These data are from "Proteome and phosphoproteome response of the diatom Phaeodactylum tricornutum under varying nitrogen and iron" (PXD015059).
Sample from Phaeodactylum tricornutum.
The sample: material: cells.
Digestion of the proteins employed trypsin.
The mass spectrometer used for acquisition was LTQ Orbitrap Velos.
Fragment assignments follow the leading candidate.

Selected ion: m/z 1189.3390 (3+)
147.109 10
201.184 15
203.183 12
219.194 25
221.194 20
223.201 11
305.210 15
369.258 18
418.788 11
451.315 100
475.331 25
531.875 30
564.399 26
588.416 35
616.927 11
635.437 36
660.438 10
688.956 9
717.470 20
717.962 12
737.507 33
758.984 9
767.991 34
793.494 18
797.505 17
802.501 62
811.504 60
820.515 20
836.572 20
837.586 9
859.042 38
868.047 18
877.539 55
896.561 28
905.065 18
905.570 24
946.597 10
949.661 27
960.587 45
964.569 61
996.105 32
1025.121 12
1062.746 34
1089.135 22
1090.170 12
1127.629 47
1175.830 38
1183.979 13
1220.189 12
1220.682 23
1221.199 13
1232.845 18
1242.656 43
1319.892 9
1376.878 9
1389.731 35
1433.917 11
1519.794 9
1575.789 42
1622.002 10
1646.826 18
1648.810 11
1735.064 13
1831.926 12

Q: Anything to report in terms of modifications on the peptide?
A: Yes: an iTRAQ 8-plex tag on the N-terminus, an iTRAQ 8-plex tag on K1 and an iTRAQ 8-plex tag on K27.

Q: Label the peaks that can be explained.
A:
451.315,y1 +K[iTRAQ8plex]
564.399,y2 +I
635.437,y3 +A
820.515,y5 +GQ
877.539,y6 +G
964.569,y7 +S
1127.629,y8 +Y
1242.656,y9 +D
1389.731,y10 +F
1575.789,y12 +GE
1646.826,y13 +A
1831.926,y15 +GQ
737.507,b1 +[iTRAQ8plex]-K[iTRAQ8plex]
369.258,b1++
836.572,b2 +V
418.788,b2++
949.661,b3 +L
475.331,b3++
1062.746,b4 +L
531.875,b4++
1175.830,b5 +L
588.416,b5++
1232.845,b6 +G
616.927,b6++
1319.892,b7 +S
660.438,b7++
688.956,b8++ +G
1433.917,b9 +G
717.470,b9++
767.991,b10++ +T
1622.002,b11 +S
811.504,b11++
1735.064,b12 +I
868.047,b12++
896.561,b13++ +G
960.587,b14++ +Q
996.105,b15++ +A
1089.135,b17++ +GE
1220.189,b19++ +FD
758.984,b10-H2O++
802.501,b11-H2O++
859.042,b12-H2O++
305.210,cleaved tag
1220.682,b19++ M+1

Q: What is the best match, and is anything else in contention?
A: [iTRAQ8plex]-K[iTRAQ8plex]VLLLGSGGTSIGQAGEFDYSGGQAIK[iTRAQ8plex] - confident

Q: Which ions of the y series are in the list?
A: y1, y2, y3, y5, y6, y7, y8, y9, y10, y12, y13 and y15.

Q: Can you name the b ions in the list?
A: b1, b2, b3, b4, b5, b6, b7, b8, b9, b10, b11, b12, b13, b14, b15, b17 and b19.

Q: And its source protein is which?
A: Carbamoyl phosphate synthase arginine-specific large chain (PHATRDRAFT_24195, B7GEG8), residues 376 to 402.